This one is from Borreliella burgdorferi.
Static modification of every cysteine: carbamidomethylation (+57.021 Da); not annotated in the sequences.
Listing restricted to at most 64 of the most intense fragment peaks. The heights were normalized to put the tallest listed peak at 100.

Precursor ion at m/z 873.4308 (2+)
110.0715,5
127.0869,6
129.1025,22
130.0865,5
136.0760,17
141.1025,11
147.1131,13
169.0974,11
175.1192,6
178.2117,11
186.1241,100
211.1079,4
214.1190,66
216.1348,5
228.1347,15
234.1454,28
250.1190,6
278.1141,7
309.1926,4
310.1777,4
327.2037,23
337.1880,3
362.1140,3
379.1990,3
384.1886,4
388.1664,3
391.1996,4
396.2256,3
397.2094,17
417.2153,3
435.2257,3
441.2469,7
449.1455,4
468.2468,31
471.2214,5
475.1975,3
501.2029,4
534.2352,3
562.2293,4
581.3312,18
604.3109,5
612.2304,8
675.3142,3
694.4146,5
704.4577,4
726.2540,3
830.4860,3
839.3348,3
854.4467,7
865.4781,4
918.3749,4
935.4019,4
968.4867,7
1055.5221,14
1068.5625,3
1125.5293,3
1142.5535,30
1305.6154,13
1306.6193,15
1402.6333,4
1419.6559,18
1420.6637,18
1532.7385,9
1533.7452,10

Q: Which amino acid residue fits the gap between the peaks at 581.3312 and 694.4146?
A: Gap of 113.0834 observed, consistent with residue mass 113.0841 for leucine or isoleucine (L/I).

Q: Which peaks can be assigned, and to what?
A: 129.10 = y1-H2O | 130.09 = y1-NH3 | 136.08 = imm. Y | 147.11 = y1 | 186.12 = a2 | 214.12 = b2 | 216.13 = y2-H2O | 228.13 = int LN | 234.15 = y2 | 250.12 = int NY-CO | 278.11 = int NY | 309.19 = b3-H2O | 310.18 = b3-NH3 | 327.20 = b3 | 362.11 = int SNC | 379.20 = y3-H2O | 388.17 = int NCI | 391.20 = int LNY | 397.21 = y3 | 435.23 = int IAYS | 441.25 = b4 | 449.15 = int SSNC | 468.25 = y4 | 475.20 = int SNCI | 581.33 = y5 | 604.31 = b5 | 694.41 = y6 | 854.45 = y7 | 968.49 = y8 | 1055.52 = y9 | 1125.53 = y10-NH3 | 1142.55 = y10 | 1305.62 = y11 | 1306.62 = y11 M+1 | 1402.63 = y12-NH3 | 1419.66 = y12 | 1420.66 = y12 M+1 | 1532.74 = y13 | 1533.75 = y13 M+1

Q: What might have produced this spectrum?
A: NVLNYSSNCIIAYSK (confidence 99%)

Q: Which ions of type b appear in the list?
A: b2, b3, b4 and b5.

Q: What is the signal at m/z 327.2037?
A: The ion at m/z 327.2037 is b3, corresponding to the first 3 residues (NVL), charge 1+.

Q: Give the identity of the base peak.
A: m/z: 186.1241 | Ion: a2 | Description: the first 2 residues (NV), charge 1+, minus CO